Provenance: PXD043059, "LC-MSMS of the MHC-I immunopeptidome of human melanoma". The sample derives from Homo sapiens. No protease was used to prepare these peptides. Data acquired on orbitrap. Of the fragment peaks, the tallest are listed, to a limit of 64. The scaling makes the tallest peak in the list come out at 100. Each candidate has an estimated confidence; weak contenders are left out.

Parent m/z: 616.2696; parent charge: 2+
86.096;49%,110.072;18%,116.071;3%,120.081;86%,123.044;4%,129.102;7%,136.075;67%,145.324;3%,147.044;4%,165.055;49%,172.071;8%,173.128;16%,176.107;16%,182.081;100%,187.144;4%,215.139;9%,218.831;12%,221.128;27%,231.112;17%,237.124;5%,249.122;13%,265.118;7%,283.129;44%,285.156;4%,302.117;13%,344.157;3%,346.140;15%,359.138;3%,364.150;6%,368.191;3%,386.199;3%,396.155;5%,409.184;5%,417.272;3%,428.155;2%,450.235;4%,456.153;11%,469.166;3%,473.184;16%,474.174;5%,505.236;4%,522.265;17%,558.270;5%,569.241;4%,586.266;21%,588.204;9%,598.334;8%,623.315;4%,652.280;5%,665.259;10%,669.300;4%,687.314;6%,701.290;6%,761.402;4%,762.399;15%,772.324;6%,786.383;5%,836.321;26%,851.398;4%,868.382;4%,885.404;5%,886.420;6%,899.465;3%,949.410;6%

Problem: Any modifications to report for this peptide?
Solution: Yes. Modification list: oxidation on M6.

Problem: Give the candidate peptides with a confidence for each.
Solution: FTDPGM[Oxidation]GNLTY [0.98]

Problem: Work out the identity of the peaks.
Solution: 182.081: y1 | 283.129: y2 | 868.382: y8 | 249.122: b2 | 364.150: b3 | 665.259: b6 | 836.321: b8 | 949.410: b9 | 265.118: y2-18 | 231.112: b2-18 | 346.140: b3-18 | 772.324: b8-64 | 885.404: b9-64 | 221.128: a2 | 172.071: int(GN) | 187.144: int(LT-28) | 215.139: int(LT) | 285.156: int(GNL) | 302.117: int(PGM[Oxidation]) | 359.138: int(PGM[Oxidation]G) | 473.184: int(PGM[Oxidation]GN) | 586.266: int(PGM[Oxidation]GNL) | 86.096: imm(L/I) | 120.081: imm(F) | 136.075: imm(Y)

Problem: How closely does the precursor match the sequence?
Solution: With a calculated m/z of 616.2686, the error comes to +1.6 ppm.

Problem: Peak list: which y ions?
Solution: y1, y2 and y8.

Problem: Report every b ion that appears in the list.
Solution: b2, b3, b6, b8 and b9.

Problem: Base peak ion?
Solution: That's y1 at m/z 182.081, in other words the last residue (Y), charge 1+.